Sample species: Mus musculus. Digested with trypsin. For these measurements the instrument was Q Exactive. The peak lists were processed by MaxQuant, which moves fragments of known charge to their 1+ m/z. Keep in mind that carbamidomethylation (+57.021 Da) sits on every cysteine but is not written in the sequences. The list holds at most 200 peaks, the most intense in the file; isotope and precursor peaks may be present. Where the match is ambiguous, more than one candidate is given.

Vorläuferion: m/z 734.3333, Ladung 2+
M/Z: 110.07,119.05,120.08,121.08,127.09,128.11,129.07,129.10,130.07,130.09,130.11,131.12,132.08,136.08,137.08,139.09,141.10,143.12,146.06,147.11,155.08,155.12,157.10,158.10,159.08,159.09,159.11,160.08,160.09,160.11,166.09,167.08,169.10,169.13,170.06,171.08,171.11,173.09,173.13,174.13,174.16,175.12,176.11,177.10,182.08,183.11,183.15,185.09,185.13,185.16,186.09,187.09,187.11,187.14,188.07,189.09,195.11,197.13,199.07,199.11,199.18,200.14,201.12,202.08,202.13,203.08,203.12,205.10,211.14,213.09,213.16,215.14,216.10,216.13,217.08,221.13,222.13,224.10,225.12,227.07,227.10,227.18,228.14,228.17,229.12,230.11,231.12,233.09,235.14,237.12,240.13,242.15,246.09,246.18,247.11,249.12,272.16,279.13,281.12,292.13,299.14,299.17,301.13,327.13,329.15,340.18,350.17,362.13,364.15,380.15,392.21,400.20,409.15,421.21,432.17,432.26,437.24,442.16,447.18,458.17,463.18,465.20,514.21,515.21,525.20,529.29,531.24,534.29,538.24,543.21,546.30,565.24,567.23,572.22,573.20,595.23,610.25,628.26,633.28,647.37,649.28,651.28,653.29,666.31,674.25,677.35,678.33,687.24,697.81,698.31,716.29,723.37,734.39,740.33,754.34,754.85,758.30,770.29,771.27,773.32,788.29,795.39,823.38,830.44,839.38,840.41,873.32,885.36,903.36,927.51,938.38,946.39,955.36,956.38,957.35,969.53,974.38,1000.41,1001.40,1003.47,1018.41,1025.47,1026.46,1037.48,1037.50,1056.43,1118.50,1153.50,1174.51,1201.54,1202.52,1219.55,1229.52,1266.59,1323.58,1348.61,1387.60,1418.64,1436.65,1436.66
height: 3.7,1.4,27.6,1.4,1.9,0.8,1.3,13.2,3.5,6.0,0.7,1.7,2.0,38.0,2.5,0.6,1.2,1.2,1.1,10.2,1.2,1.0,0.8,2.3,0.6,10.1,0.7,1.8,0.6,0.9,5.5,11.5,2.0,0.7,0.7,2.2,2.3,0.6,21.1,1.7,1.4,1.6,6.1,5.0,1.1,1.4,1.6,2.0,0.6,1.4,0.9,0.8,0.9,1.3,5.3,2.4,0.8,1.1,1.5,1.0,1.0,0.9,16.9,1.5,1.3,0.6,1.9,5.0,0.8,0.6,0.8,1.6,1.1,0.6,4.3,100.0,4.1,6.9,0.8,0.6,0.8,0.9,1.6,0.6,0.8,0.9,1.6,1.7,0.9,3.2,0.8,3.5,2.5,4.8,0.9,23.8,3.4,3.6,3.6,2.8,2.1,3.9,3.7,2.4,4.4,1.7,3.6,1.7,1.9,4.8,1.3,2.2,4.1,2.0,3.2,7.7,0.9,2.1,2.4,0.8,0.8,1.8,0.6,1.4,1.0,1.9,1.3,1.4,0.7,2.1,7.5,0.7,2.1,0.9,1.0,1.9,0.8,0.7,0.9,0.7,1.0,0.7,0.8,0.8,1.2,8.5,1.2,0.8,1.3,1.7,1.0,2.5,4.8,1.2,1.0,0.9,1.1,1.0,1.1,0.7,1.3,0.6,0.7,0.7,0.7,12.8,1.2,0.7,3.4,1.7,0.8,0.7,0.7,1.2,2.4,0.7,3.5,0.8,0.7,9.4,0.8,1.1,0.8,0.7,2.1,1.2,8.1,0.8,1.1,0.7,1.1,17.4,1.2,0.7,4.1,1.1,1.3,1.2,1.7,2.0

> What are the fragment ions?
{"147.11": "y1", "246.18": "y2", "432.26": "y3", "546.30": "y4", "677.35": "y5", "840.41": "y6", "1003.47": "y7", "1118.50": "y8", "1219.55": "y9", "249.12": "b2", "350.17": "b3", "465.20": "b4", "628.26": "b5", "129.10": "y1-H2O", "130.09": "y1-NH3", "228.17": "y2-H2O", "823.38": "y6-NH3", "1201.54": "y9-H2O", "1202.52": "y9-NH3", "1348.61": "y10-H2O", "231.12": "b2-H2O", "447.18": "b4-H2O", "610.25": "b5-H2O", "221.13": "a2", "189.09": "int(TD-CO)", "199.07": "int(TD-H2O)", "217.08": "int(TD)", "246.09": "int(MN)", "299.14": "int(YY-CO)", "301.13": "int(NW)", "327.13": "int(YY)", "364.15": "int(FTD)", "380.15": "int(TDY)", "400.20": "int(NWV)", "409.15": "int(YMN)", "432.17": "int(MNW)", "442.16": "int(DYY)", "458.17": "int(YYM)", "531.24": "int(MNWV)", "543.21": "int(TDYY)", "572.22": "int(YYMN)", "573.20": "int(DYYM)", "595.23": "int(YMNW)", "120.08": "Imm-F", "136.08": "Imm-Y", "159.09": "Imm-W", "121.08": "Imm-F iso1", "130.11": "y1-H2O iso1", "137.08": "Imm-Y iso1", "160.09": "Imm-W iso1", "222.13": "a2 iso1"}

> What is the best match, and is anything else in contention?
  TFTDYYMNWVK 0.99

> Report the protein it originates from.
Ig heavy chain V region AC38 205.12 (P06330), residues 28 to 38 (shared; other genes: 3).

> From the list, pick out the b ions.
b2, b3, b4 and b5.

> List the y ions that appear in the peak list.
y1, y2, y3, y4, y5, y6, y7, y8 and y9.